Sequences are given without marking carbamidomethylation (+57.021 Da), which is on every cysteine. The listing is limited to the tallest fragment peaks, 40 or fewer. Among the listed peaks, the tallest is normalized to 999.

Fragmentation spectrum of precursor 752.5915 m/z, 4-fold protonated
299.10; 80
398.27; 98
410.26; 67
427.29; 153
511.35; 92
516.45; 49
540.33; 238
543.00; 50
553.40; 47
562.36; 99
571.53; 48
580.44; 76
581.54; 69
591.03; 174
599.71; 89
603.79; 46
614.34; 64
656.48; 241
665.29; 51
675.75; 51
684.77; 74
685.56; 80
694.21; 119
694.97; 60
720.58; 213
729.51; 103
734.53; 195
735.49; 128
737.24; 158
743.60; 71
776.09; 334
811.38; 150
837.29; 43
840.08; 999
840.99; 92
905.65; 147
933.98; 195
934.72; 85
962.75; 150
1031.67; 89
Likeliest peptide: AFDHDEGPNTGGMGAYCPVPHISDDVLK[Label:13C(6)15N(2)], probability 0.90
Modifications: a heavy SILAC label on K28
Molecular formula: C123[13C]6H191N33[15N]2O44S2
Calculated mass: 3006.3368 Da
Backbone bonds with an ion: 9 of 27
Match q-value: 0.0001
Source protein: Phosphoribosylamine--glycine ligase (purD, P65895)
Taxon: Staphylococcus aureus
Residues the ladder does not order: A1-N9, G14-A15, Y16-C17, P18-V19, P20-S23, D24-K28
Labelled peaks: 299.10 = y5 2+ | 1031.67 = y9 | 516.45 = y9 2+ | 614.34 = y11 2+ | 776.09 = y13 2+ | 840.08 = y15 2+ | 905.65 = y16 2+ | 933.98 = y17 2+ | 962.75 = y18 2+ | 675.75 = y19 3+ | 543.00 = b10 2+ | 571.53 = b11 2+ | 599.71 = b12 2+ | 665.29 = b13 2+ | 729.51 = b15 2+ | 580.44 = y5-NH3 | 684.77 = b14-H2O 2+ | 694.21 = b14 2+ or y12 2+

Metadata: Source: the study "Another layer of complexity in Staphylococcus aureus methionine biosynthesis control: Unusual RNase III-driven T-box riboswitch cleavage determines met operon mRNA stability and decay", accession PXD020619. The sample comes from Staphylococcus aureus subsp. aureus str. Newman. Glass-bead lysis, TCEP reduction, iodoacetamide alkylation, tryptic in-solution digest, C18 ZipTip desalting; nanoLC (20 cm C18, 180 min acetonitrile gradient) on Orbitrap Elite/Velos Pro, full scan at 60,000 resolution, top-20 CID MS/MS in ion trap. Protein cleavage by trypsin. The experiment used CID for fragmentation. Fragments were measured at unit resolution, so match them within 0.5 m/z.